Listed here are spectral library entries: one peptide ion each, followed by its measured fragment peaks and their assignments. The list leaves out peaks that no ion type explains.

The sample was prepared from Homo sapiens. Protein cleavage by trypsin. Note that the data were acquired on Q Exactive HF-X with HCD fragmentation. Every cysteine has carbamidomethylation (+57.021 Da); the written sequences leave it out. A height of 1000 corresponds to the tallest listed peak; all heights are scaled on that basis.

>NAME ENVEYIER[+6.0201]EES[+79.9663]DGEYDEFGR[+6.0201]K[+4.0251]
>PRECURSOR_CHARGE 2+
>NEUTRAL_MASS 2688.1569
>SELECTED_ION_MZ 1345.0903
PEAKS
517.352, int 20 y(4)+;
628.381, int 19 y(5)-H2O+;
646.393, int 70 y(5)+;
857.904, int 16 y(14)-H3PO4++;
906.479, int 19 y(7)-H2O+;
924.481, int 24 y(7)+;
1039.512, int 12 b(8)+;
1060.498, int 18 y(17)-H3PO4++;
1092.538, int 30 y(9)-H2O+;
1110.547, int 119 y(9)+;
1168.555, int 13 b(9)+;
1221.040, int 43 b(20)-H3PO4++;
1225.581, int 23 y(10)+;
1270.030, int 17 b(20)++;
1294.602, int 15 y(11)-H3PO4+;
1296.093, int 1000 parent-H3PO4++;
1336.078, int 67 parent-H2O++;
1366.620, int 20 b(11)-H3PO4+;
1423.631, int 12 y(12)-H3PO4+;
1481.652, int 88 b(12)-H3PO4+;
1579.638, int 18 b(12)+;
1667.708, int 15 b(14)-H3PO4+;
1945.812, int 34 b(16)-H3PO4+
Estimated confidence: 0.99

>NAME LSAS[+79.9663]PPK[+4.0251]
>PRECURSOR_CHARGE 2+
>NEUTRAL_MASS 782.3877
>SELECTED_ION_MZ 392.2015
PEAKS
201.124, int 147 b(2)+;
230.179, int 39 y(2)-H2O+;
244.168, int 24 a(3)+;
248.191, int 148 y(2)+;
327.233, int 30 y(3)-H2O+;
345.244, int 1000 y(3)+;
414.266, int 177 y(4)-H3PO4+;
485.302, int 583 y(5)-H3PO4+;
512.243, int 25 y(4)+;
572.335, int 711 y(6)-H3PO4+;
583.283, int 47 y(5)+;
670.313, int 329 y(6)+
Estimated confidence: 0.99